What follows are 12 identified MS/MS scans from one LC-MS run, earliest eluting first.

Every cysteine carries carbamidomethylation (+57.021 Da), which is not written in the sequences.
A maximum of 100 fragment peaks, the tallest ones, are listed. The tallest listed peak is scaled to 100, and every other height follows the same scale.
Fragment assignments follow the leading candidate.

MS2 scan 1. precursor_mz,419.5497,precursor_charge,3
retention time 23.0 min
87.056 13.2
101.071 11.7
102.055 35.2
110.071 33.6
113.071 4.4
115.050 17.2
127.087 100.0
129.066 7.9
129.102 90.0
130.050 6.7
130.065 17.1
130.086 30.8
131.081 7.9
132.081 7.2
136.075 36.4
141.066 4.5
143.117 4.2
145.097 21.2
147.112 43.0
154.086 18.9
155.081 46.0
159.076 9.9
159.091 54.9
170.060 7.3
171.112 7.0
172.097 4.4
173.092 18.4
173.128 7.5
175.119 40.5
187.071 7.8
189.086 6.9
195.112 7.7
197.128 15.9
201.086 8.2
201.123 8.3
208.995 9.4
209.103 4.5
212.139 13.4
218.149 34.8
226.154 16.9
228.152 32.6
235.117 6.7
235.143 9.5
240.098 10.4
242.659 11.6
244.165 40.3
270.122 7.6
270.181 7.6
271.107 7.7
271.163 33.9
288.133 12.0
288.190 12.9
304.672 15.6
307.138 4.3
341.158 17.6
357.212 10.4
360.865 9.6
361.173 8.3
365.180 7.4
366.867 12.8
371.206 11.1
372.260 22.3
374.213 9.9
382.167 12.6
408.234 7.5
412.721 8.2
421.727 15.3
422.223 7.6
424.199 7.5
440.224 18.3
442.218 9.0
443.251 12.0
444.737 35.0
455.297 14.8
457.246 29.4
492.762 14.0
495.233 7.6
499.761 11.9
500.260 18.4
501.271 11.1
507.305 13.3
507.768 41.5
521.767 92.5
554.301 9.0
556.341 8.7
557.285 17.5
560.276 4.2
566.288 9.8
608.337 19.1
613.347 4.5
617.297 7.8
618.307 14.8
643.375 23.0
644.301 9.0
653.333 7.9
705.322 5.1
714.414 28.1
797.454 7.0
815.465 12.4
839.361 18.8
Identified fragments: 175.119 [y1]; 374.213 [y3]; 560.276 [y5]; 617.297 [y6]; 440.224 [b4]; 442.218 [b9(2+)]; 101.071 [imm Q]; 102.055 [imm E]
Peptide: RPGELSGGEAQR
Confidence: 90%
Competing matches: nothing close
Cleavages seen: 5 of 11
Source protein: Peptide ABC transporter ATPase (RAM_47540, A0A9R0P7S6)
Order taken from the database: R1-E4, L5-S6, G8-E9, A10-Q11

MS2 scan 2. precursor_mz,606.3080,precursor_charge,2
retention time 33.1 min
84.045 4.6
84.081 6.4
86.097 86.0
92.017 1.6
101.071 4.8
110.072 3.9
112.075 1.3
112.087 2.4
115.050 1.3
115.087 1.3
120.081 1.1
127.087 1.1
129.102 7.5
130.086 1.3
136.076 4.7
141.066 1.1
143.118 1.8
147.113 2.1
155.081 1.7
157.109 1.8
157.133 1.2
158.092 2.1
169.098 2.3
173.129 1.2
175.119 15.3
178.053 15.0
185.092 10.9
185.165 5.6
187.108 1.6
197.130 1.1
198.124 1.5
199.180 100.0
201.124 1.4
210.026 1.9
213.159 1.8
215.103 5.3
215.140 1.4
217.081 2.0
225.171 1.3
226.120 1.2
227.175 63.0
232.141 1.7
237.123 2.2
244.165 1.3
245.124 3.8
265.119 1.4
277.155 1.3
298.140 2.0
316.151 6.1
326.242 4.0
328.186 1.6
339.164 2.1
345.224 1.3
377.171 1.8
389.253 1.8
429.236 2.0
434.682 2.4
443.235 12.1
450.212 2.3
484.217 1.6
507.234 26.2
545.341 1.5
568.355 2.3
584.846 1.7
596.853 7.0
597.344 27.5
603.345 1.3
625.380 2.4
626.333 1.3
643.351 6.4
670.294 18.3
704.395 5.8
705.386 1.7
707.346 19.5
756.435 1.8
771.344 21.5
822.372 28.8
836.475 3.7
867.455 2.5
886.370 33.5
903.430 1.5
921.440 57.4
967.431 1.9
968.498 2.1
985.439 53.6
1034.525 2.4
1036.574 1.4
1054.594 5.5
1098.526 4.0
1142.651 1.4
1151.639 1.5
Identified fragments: 175.119 [y1]; 450.212 [y4]; 507.234 [y5]; 670.294 [y6]; 771.344 [y7]; 886.370 [y8]; 985.439 [y9]; 1098.526 [y10]; 227.175 [b2]; 326.242 [b3]; 705.386 [b6]; 157.109 [y1-H2O]; 158.092 [y1-NH3]; 443.235 [y5-CH4SO]; 707.346 [y7-CH4SO]; 377.171 [y7-H2O(2+)]; 822.372 [y8-CH4SO]; 434.682 [y8-H2O(2+)]; 921.440 [y9-CH4SO]; 967.431 [y9-H2O]; 484.217 [y9-H2O(2+)]; 1034.525 [y10-CH4SO]; 199.180 [a2]; 185.165 [int IV-CO]; 187.108 [int VD-CO]; 213.159 [int IV]; 215.103 [int VD]; 217.081 [int DT]; 237.123 [int TY-CO]; 265.119 [int TY]; 298.140 [int VDT-H2O]; 316.151 [int VDT]; 328.186 [int IVD]; 429.236 [int IVDT]; 86.097 [imm L/I]; 112.087 [imm R-NH3]; 136.076 [imm Y]
Peptide: IIVDTYGGM(ox)AR
Confidence: 99%
Competing matches: nothing close
Cleavages seen: 8 of 10
Source protein: S-adenosylmethionine synthase (metK, A0A9R0NVA1)
Order taken from the database: G8-A10
Probable second peptide in the scan: GGQTYTVDTLR, charge 2, m/z 605.81; its peaks: 115.050 [b2]; 389.253 [y3]; 603.345 [y5]; 704.395 [y6]; 867.455 [y7]; 968.498 [y8]

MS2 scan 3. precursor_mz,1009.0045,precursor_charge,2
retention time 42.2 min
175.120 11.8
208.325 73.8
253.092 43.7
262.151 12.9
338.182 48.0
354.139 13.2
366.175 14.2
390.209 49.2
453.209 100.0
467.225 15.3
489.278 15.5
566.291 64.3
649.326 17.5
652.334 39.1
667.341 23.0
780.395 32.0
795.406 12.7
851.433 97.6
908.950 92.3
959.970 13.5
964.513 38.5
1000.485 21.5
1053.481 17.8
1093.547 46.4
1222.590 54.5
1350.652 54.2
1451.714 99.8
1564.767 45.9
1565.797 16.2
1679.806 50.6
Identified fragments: 175.120 [y1]; 262.151 [y2]; 390.209 [y4]; 489.278 [y5]; 652.334 [y6]; 780.395 [y7]; 851.433 [y8]; 964.513 [y9]; 1093.547 [y10]; 1222.590 [y11]; 1350.652 [y12]; 1451.714 [y13]; 1564.767 [y14]; 1679.806 [y15]; 908.950 [y16(2+)]; 338.182 [b3]; 453.209 [b4]; 566.291 [b5]; 667.341 [b6]; 795.406 [b7]; 1053.481 [b9]; 649.326 [b6-H2O]; 1000.485 [precursor-NH3(2+)]; 253.092 [int HD]; 354.139 [int THD]; 366.175 [int HDL]; 467.225 [int THDL]
Peptide: VTHDLTQEEIAQYVGASR
Confidence: 99%
Competing matches: nothing close
Cleavages seen: 15 of 17
Source protein: CRP-like cAMP-activated global transcriptional regulator (RAM_45315, A0A9R0P7B9)
Order taken from the database: V1-T2, G15-A16

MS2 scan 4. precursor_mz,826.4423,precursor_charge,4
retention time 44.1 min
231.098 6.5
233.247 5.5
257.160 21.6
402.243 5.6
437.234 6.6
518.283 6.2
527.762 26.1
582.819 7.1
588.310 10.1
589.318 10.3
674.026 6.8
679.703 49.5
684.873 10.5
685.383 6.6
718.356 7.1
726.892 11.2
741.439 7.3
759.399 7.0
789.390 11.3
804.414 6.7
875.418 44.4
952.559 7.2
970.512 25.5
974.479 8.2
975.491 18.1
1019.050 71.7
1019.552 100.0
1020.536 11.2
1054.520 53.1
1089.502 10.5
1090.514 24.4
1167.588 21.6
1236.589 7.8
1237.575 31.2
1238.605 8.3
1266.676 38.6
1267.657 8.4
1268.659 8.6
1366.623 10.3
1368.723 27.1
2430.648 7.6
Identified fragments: 518.283 [y5]; 952.559 [y9]; 582.819 [y11(2+)]; 970.512 [y19(2+)]; 1019.050 [y20(2+)]; 679.703 [y20(3+)]; 257.160 [b2]; 1054.520 [b11]; 527.762 [b11(2+)]; 1167.588 [b12]; 1266.676 [b13]; 685.383 [y7-NH3]; 1019.552 [y20(2+) iso1]
Peptide: KQGPGEVTAADIVPPAGVTVHNPDLHIASLNGK
Confidence: 90%
Competing matches: nothing close
Cleavages seen: 8 of 32
Source protein: DNA-directed RNA polymerase subunit alpha (rpoA, A0A9R0NRB7)
Order taken from the database: K1-Q2, G3-D11, P15-N22, P23-D24, L25-A28, S29-K33
Probable second peptide in the scan: LATEFDVSAEADNLR, charge 2, m/z 825.90; its peaks: 402.243 [y3]; 588.310 [y5]; 875.418 [y8]; 1236.589 [y11]

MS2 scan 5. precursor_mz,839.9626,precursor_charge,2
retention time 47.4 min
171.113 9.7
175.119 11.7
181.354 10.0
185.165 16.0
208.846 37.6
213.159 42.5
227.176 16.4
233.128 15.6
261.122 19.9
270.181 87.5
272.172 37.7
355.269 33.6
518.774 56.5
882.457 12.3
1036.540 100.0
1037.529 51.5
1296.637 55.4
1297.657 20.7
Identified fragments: 1036.540 [y11]; 518.774 [y11(2+)]; 213.159 [b2]; 270.181 [b3]; 185.165 [a2]; 171.113 [int LG]; 233.128 [int PY-CO]; 261.122 [int PY]
Peptide: VLGLPYPGGPPIDNAAK
Confidence: 90%
Competing matches: nothing close
Cleavages seen: 3 of 16
Source protein: tRNA N6-adenosine threonylcarbamoyltransferase (tsaD, A0A9R0NRH1)
Order taken from the database: V1-L2, L4-Y6, P7-K17

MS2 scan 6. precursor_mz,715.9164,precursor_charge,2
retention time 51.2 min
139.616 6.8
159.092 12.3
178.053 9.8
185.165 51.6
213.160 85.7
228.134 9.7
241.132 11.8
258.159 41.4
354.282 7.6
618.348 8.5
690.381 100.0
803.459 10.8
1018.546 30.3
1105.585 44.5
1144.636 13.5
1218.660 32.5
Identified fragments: 690.381 [y6]; 803.459 [y7]; 1018.546 [y9]; 1105.585 [y10]; 1218.660 [y11]; 213.160 [b2]; 185.165 [a2]
Peptide: VLLSSQIPADFLK
Confidence: 90%
Competing matches: nothing close
Cleavages seen: 5 of 12
Source protein: ATPase (RAM_06020, A0A9R0NS93)
Order taken from the database: V1-L2, S5-Q6, P8-K13

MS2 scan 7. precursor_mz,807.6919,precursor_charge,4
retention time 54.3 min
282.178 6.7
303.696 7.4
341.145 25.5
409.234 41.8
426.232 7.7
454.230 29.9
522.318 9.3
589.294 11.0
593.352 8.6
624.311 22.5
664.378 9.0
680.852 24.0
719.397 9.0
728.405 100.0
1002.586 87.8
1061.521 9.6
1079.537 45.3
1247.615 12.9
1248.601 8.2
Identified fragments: 409.234 [y3]; 522.318 [y4]; 593.352 [y5]; 664.378 [y6]; 1002.586 [y10]; 728.405 [y15(2+)]; 1079.537 [b10]; 1247.615 [b12]; 624.311 [b12(2+)]; 680.852 [b13(2+)]; 719.397 [y15-H2O(2+)]; 1061.521 [b10-H2O]; 341.145 [int PGAD]; 454.230 [int PGADL]
Peptide: ELAHILADSEPALVLAEPGADLPAGLAALPHR
Confidence: 90%
Competing matches: nothing close
Cleavages seen: 9 of 31
Source protein: Acyl-CoA synthetase (RAM_03805, A0A9R0U663)
Order taken from the database: E1-E10, P11-A12, V14-E17, P18-L22, P23-L26, P30-R32

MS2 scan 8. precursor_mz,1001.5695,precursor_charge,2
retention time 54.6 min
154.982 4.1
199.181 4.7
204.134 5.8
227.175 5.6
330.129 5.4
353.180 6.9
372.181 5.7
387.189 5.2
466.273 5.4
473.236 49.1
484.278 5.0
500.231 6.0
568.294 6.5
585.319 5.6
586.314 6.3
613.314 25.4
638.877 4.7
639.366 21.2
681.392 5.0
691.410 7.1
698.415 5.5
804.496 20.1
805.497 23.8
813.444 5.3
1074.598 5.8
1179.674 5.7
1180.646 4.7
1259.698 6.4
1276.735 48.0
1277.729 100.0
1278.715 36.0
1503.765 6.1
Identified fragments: 204.134 [y2]; 473.236 [y5]; 586.314 [y6]; 813.444 [y8]; 1179.674 [y12]; 1276.735 [y13]; 638.877 [y13(2+)]; 227.175 [b2]; 613.314 [b6]; 681.392 [y7-H2O]; 1259.698 [y13-NH3]; 199.181 [a2]; 330.129 [int EEA]
Peptide: LLEEAGLPPGVINLLPGDGK
Confidence: 90%
Competing matches: nothing close
Cleavages seen: 8 of 19
Source protein: L-glutamate gamma-semialdehyde dehydrogenase (RAM_13525, A0A9R0NV43)
Order taken from the database: E3-G6, P9-I12, N13-L14, P16-D18, G19-K20

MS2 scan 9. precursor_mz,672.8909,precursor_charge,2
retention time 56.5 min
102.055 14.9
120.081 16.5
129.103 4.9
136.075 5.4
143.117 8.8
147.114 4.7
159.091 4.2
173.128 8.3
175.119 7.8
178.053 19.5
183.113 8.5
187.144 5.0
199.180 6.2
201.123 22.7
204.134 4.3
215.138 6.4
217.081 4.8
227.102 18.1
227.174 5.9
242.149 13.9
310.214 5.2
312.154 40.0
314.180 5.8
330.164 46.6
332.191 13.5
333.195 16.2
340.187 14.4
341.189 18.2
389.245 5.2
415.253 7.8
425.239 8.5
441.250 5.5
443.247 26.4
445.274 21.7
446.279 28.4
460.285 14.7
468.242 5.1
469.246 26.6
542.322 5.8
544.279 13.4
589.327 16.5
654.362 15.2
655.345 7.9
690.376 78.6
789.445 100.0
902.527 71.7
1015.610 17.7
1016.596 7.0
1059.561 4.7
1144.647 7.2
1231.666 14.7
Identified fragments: 175.119 [y1]; 389.245 [y3]; 460.285 [y4]; 589.327 [y5]; 690.376 [y6]; 789.445 [y7]; 902.527 [y8]; 1015.610 [y9]; 1144.647 [y10]; 1231.666 [y11]; 201.123 [b2]; 330.164 [b3]; 443.247 [b4]; 183.113 [b2-H2O]; 312.154 [b3-H2O]; 425.239 [b4-H2O]; 173.128 [a2]; 415.253 [a4]; 187.144 [int LT-CO]; 199.180 [int LL-CO]; 215.138 [int LT]; 217.081 [int SE]; 227.174 [int LL]; 102.055 [imm E]
Peptide: ISELLVTEALTR
Confidence: 99%
Competing matches: nothing close
Cleavages seen: 10 of 11
Source protein: Large ribosomal subunit assembly factor BipA (bipA, A0A9R0P5I1)
Order taken from the database: L10-T11

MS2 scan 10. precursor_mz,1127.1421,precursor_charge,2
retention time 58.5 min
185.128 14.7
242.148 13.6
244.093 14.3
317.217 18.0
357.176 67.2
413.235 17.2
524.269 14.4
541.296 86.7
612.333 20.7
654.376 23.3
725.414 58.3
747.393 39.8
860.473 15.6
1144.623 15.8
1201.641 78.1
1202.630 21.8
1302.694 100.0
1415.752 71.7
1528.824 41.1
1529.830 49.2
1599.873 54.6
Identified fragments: 317.217 [y3]; 747.393 [y7]; 860.473 [y8]; 1144.623 [y11]; 1201.641 [y12]; 1302.694 [y13]; 1415.752 [y14]; 1599.873 [y16]; 185.128 [b2]; 541.296 [b5]; 654.376 [b6]; 725.414 [b7]; 524.269 [b5-NH3]; 242.148 [int LQ]; 244.093 [int QD]; 357.176 [int LQD]; 413.235 [int DIAI]
Peptide: AILQDIAILTGGQVISEDVGLK
Confidence: 98%
Competing matches: nothing close
Cleavages seen: 11 of 21
Source protein: Chaperonin GroEL (groEL, A0A9R0UDX7)
Order taken from the database: A1-I2, L3-D5, G12-V14, S16-V19, G20-K22

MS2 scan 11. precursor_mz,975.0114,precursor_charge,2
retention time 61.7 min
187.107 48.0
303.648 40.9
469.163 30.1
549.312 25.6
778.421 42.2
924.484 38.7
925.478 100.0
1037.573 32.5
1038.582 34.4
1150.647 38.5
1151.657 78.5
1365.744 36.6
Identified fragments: 549.312 [y4]; 924.484 [y7]; 1037.573 [y8]; 1150.647 [y9]; 187.107 [a2]; 1038.582 [y8 iso1]
Peptide: DVQNQDVLLFIDNIFR
Confidence: 90%
Competing matches: nothing close
Cleavages seen: 4 of 15
Source protein: ATP synthase subunit beta (atpD, A0A9R0UD36)
Order taken from the database: D1-V7, F10-D12, N13-R16

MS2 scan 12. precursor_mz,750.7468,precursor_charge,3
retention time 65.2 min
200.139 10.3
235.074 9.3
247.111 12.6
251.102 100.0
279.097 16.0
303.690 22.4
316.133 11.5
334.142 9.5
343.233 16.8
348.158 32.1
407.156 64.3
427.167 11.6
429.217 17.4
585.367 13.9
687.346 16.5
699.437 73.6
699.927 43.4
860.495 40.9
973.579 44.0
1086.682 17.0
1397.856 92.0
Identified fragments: 343.233 [y3]; 585.367 [y6]; 860.495 [y8]; 973.579 [y9]; 1397.856 [y13]; 699.437 [y13(2+)]; 279.097 [b2]; 407.156 [b3]; 251.102 [a2]; 235.074 [int M(ox)S]; 247.111 [int VM(ox)]; 316.133 [int VM(ox)S-H2O]; 334.142 [int VM(ox)S]; 348.158 [int M(ox)SI]
Peptide: DYQVM(ox)SIPTLILFQGGKPVK
Confidence: 90%
Competing matches: nothing close
Cleavages seen: 7 of 19
Source protein: Thioredoxin (RAM_47965, A0A9R0ULG7)
Order taken from the database: D1-Y2, V4-I7, P8-I11, F13-Q14, G15-K17, P18-K20

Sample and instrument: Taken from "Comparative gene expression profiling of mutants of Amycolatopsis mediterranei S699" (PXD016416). The sample is from Amycolatopsis mediterranei S699. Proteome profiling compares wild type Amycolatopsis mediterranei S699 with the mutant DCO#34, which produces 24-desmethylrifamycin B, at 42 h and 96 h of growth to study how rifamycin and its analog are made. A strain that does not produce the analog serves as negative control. Sample conditions: material: cells. Enzymatic digestion was performed using trypsin. Acquisition instrument: Q Exactive.